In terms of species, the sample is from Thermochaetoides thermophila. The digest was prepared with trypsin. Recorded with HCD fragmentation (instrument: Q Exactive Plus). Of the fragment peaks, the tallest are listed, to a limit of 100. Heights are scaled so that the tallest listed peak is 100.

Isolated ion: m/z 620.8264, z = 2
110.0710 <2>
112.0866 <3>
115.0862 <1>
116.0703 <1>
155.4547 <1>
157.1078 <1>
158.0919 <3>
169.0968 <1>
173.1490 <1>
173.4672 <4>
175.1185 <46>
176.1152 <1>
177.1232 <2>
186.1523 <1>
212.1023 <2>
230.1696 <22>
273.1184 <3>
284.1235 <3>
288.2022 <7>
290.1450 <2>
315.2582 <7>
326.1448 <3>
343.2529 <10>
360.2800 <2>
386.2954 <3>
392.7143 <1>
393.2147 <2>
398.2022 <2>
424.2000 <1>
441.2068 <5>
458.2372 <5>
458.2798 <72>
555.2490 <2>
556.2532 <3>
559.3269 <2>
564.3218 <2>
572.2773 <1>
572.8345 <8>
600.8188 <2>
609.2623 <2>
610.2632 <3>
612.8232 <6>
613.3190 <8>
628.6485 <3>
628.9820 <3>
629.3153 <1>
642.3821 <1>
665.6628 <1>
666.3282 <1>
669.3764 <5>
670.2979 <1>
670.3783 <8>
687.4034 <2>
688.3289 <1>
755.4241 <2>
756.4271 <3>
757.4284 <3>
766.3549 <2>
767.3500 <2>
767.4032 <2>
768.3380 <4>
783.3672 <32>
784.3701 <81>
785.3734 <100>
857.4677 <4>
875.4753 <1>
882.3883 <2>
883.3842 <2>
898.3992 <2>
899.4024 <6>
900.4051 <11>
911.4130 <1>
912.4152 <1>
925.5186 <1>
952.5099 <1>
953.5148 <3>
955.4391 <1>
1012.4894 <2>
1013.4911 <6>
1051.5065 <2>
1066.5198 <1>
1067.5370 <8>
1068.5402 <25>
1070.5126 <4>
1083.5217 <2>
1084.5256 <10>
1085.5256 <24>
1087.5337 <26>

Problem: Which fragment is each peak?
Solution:
| m/z | ion |
|---|---|
| 175.1185 | y1 |
| 290.1450 | y2 |
| 458.2372 | y4 |
| 572.2773 | y5 |
| 783.3672 | y7 |
| 898.3992 | y8 |
| 343.2529 | b1 |
| 458.2798 | b2 |
| 669.3764 | b4 |
| 157.1078 | y1-H2O |
| 158.0919 | y1-NH3 |
| 273.1184 | y2-NH3 |
| 441.2068 | y4-NH3 |
| 555.2490 | y5-NH3 |
| 315.2582 | a1 |
| 284.1235 | int. PAD |
| 326.1448 | int. PNN |
| 609.2623 | int. PNNPAD |
| 112.0866 | imm R-NH3 |
| 230.1696 | cleaved tag |

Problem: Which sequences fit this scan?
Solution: (tmt)-LDPNNPADR
Probability correct: 0.99

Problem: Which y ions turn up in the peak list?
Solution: y1, y2, y4, y5, y7 and y8.

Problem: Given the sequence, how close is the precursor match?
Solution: The mass error is -2.3 ppm, as the calculated m/z is 620.8278.

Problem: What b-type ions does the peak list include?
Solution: b1, b2 and b4.

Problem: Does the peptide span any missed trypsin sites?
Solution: None were missed.